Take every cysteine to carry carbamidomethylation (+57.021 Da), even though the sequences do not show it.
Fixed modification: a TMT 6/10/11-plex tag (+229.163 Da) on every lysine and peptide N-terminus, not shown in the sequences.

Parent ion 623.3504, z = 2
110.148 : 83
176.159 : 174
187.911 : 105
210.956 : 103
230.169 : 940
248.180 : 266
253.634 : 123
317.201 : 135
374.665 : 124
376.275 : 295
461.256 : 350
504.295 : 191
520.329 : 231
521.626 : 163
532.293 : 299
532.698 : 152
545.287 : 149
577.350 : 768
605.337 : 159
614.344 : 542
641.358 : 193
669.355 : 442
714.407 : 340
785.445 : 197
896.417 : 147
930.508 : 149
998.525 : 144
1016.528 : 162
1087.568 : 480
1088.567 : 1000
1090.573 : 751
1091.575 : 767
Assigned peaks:
cleaved tag: 230.17
b1+: 317.20
y1+: 376.28
b3+: 461.26
a4+: 504.30
y3+: 520.33
b4+: 532.29
y4+: 577.35
prec-H2O++: 614.34
a5+: 641.36
b5+: 669.36
y5+: 714.41
y6+: 785.45
Proposed peptides:
1. SGSAHGSGK (99%)
Mods: only the fixed ones
Calculated monoisotopic mass: 1244.6879 Da
Precursor error: -1.3 ppm
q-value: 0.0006
Protein match: Transformer-2 protein homolog beta (TRA2B, P62995)
Location: 20-28
Protein's organism: Homo sapiens
Order not fixed by the main ion series: G2-S3, S7-G8

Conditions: Organisms in this study: Homo sapiens and Mus musculus. The digest was prepared with trypsin. Note that fragmentation was by HCD.